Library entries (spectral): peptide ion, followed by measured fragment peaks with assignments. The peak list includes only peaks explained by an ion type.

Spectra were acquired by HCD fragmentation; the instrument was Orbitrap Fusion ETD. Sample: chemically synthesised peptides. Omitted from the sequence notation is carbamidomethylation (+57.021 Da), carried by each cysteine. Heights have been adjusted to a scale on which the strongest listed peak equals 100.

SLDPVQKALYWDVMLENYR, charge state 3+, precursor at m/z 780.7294
101.0710 : 5% imm. Q
104.0529 : 4% imm. M
136.0755 : 41% imm. Y
159.0915 : 47% imm. W
169.1333 : 9% PV-CO internal
173.1284 : 87% a2
175.1184 : 15% y1
187.1072 : 15% DV-CO internal
197.1285 : 4% PV internal
201.1229 : 60% b2
203.1212 : 5% VM-CO internal
215.1027 : 5% DV internal
215.1388 : 9% LE-CO internal
229.1197 : 4% LD internal
231.1151 : 5% VM internal
243.1351 : 7% LE internal
302.1133 : 17% WD internal
316.1496 : 26% b3
325.1881 : 18% PVQ internal
338.1832 : 5% y2
440.2139 : 6% DPVQ internal
452.2230 : 21% y3
453.2817 : 6% PVQK internal
465.1783 : 19% YWD internal
524.3161 : 6% PVQKA internal
581.2666 : 62% y4
637.4073 : 7% PVQKAL internal
640.3332 : 5% b6
694.3507 : 73% y5
825.3918 : 100% y6
839.4606 : 14% b8
840.4500 : 5% b8 M+1
906.4462 : 7% y7-H2O
924.4598 : 55% y7
925.4762 : 20% y7 M+1
926.4915 : 5% y7 M+2
952.5437 : 26% b9
1013.0170 : 19% y16²⁺
1013.5271 : 33% y16²⁺ M+1
1039.4857 : 53% y8
1070.5272 : 16% y17²⁺
1115.6042 : 28% b10
1225.5680 : 26% y9
1388.6305 : 9% y10
1389.6150 : 7% y10 M+1
Assignment confidence: 0.99